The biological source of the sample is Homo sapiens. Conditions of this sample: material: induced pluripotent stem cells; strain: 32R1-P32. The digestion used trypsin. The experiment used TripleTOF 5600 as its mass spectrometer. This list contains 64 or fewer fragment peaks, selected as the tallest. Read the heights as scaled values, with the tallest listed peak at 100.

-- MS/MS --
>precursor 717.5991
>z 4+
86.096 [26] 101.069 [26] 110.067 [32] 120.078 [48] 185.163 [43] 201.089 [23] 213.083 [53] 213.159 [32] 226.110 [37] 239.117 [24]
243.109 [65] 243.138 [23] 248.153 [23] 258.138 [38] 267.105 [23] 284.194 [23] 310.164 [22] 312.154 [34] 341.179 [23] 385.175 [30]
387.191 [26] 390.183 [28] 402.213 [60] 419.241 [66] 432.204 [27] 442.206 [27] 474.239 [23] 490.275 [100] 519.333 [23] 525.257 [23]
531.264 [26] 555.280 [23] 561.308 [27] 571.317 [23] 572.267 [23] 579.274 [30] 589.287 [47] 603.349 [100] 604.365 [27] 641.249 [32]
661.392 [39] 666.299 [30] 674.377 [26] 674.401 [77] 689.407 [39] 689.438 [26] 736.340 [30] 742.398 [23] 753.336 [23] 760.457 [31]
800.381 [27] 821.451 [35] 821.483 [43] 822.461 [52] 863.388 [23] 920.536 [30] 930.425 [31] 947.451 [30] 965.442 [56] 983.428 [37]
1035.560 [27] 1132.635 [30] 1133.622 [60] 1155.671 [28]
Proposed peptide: NQFQAFTQPATDGLSEPDVFAIAPFR
Confidence: 0.90
Modifications: none; Formula: C131H191N33O40; Calculated monoisotopic mass: 2866.3926 Da; Error: -8.8 ppm; Intensity explained: 38%; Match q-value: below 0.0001; Order not shown by the fragments: N1-Q2, Q4-F6, T7-Q8, P9-E16, P24-R26
Ion assignments:
419.241 → y3
490.275 → y4
603.349 → y5
674.401 → y6
821.451 → y7
920.536 → y8
1035.560 → y9
1132.635 → y10
243.109 → b2
390.183 → b3
736.340 → b6
965.442 → b8
402.213 → y3-NH3
947.451 → b8-H2O
312.154 → int. PDV
555.280 → int. PATDGL
86.096 → imm(L/I)
120.078 → imm(F)